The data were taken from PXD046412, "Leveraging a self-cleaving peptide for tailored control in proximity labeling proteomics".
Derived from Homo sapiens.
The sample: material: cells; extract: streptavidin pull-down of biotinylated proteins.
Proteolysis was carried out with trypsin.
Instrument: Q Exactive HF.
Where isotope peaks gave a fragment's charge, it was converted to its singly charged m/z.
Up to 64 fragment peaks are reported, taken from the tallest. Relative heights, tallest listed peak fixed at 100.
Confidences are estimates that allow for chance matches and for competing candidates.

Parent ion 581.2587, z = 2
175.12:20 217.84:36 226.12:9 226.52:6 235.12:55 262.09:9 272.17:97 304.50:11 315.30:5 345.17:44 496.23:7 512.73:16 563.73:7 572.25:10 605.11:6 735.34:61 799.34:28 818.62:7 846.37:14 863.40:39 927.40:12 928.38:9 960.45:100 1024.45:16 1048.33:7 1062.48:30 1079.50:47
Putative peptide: HPQGEQM(+15.99)YR
ID confidence: 0.99
Mods: oxidation on M7
Formula: C48H72N16O16S
Calculated monoisotopic mass: 1160.5033 Da
Explained intensity: 57%
Backbone bonds with an ion: 4 of 8
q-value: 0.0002
Protein: Plectin (PLEC, Q15149)
Protein's organism: Homo sapiens
Neutral mass: 1160.503 Da
Peak assignments: 175.12: y1, 235.12: b2, 345.17: b3-H2O, 512.73: y8 2+, 572.25: precursor-H2O 2+, 735.34: y6-CH4SO, 799.34: y6, 863.40: y7-CH4SO, 927.40: y7, 960.45: y8-CH4SO, 1024.45: y8